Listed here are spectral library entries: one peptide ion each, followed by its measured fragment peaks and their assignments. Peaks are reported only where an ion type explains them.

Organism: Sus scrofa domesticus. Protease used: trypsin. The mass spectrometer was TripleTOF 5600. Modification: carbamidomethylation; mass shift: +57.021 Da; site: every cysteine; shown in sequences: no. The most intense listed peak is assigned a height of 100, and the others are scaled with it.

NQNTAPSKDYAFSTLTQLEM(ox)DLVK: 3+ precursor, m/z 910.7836
pico m/z 120.079, int. 13 immonium F / pico m/z 129.103, int. 13 y1-H2O / pico m/z 136.075, int. 17 immonium Y / pico m/z 225.102, int. 13 b2-H2O / pico m/z 226.081, int. 35 b2-NH3 /
pico m/z 243.107, int. 23 b2 / pico m/z 313.185, int. 20 int. PSK / pico m/z 343.198, int. 17 int. LTQ / pico m/z 376.154, int. 13 int. M(ox)DL / pico m/z 458.204, int. 39 b4 /
pico m/z 511.227, int. 40 b5-H2O / pico m/z 529.230, int. 33 b5 / pico m/z 587.265, int. 13 b11-NH3^2 / pico m/z 686.373, int. 23 y6-CH4SO / pico m/z 750.372, int. 71 y6 /
pico m/z 754.334, int. 14 b14-H2O^2 / pico m/z 863.453, int. 88 y7 / pico m/z 879.423, int. 23 y15-NH3^2 / pico m/z 927.508, int. 17 y8-CH4SO / pico m/z 973.507, int. 15 y8-H2O /
pico m/z 991.499, int. 49 y8 / pico m/z 1092.562, int. 100 y9 / pico m/z 1101.553, int. 17 y19^2 / pico m/z 1119.495, int. 23 b10 / pico m/z 1190.530, int. 40 b11 /
pico m/z 1205.640, int. 36 y10 / pico m/z 1242.697, int. 13 y11-CH4SO / pico m/z 1306.718, int. 13 y11 / pico m/z 1337.607, int. 13 b12 / pico m/z 1393.724, int. 26 y12 /
pico m/z 1424.662, int. 10 b13
Estimated confidence: 0.99

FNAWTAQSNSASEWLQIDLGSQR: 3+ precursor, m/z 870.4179
pico m/z 159.095, int. 30 immonium W / pico m/z 175.121, int. 5 y1 / pico m/z 262.120, int. 23 b2 / pico m/z 315.140, int. 7 b3-H2O / pico m/z 316.126, int. 12 b3-NH3 /
pico m/z 333.158, int. 37 b3 / pico m/z 390.208, int. 21 y3 / pico m/z 430.211, int. 9 y4-NH3 / pico m/z 447.233, int. 72 y4 / pico m/z 470.260, int. 8 int. LQID /
pico m/z 519.240, int. 12 b4 / pico m/z 560.312, int. 57 y5 / pico m/z 675.338, int. 82 y6 / pico m/z 691.312, int. 7 b6 / pico m/z 770.411, int. 10 y7-H2O /
pico m/z 788.434, int. 82 y7 / pico m/z 889.377, int. 10 b8-NH3 / pico m/z 899.471, int. 14 y8-NH3 / pico m/z 916.487, int. 100 y8 / pico m/z 1020.444, int. 7 b9 /
pico m/z 1029.570, int. 58 y9 / pico m/z 1090.453, int. 10 b10-NH3 / pico m/z 1160.523, int. 10 b11-H2O / pico m/z 1215.636, int. 22 y10 / pico m/z 1344.712, int. 5 y11 /
pico m/z 1394.590, int. 39 b13 / pico m/z 1431.721, int. 19 y12
Estimated confidence: 0.99

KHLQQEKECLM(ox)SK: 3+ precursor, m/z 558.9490
pico m/z 110.073, int. 3 immonium H / pico m/z 129.101, int. 7 y1-H2O / pico m/z 130.085, int. 1 y1-NH3 / pico m/z 216.135, int. 2 y2-H2O / pico m/z 234.143, int. 2 y2 /
pico m/z 249.138, int. 2 b2-NH3 / pico m/z 266.159, int. 4 b2 / pico m/z 362.218, int. 1 b3-NH3 / pico m/z 379.247, int. 1 b3 / pico m/z 381.176, int. 3 y3 /
pico m/z 446.752, int. 2 b7^2 / pico m/z 490.275, int. 2 b4-NH3 / pico m/z 494.271, int. 3 y4 / pico m/z 537.618, int. 8 p-CH4SO^3 / pico m/z 640.292, int. 5 y10-NH3^2 /
pico m/z 648.798, int. 3 y10^2 / pico m/z 654.294, int. 6 y5 / pico m/z 764.402, int. 7 b6 / pico m/z 764.868, int. 2 b12^2 / pico m/z 783.337, int. 11 y6 /
pico m/z 875.481, int. 1 b7-NH3 / pico m/z 892.492, int. 1 b7 / pico m/z 911.442, int. 5 y7 / pico m/z 976.481, int. 2 y8-CH4SO / pico m/z 1040.489, int. 2 y8 /
pico m/z 1104.530, int. 2 y9-CH4SO / pico m/z 1168.524, int. 1 y9 / pico m/z 1279.560, int. 1 y10-NH3 / pico m/z 1296.597, int. 2 y10 / pico m/z 1409.680, int. 11 y11 /
pico m/z 1482.738, int. 7 y12-CH4SO / pico m/z 1546.735, int. 27 y12 / pico m/z 1674.838, int. 100 p
Estimated confidence: 0.99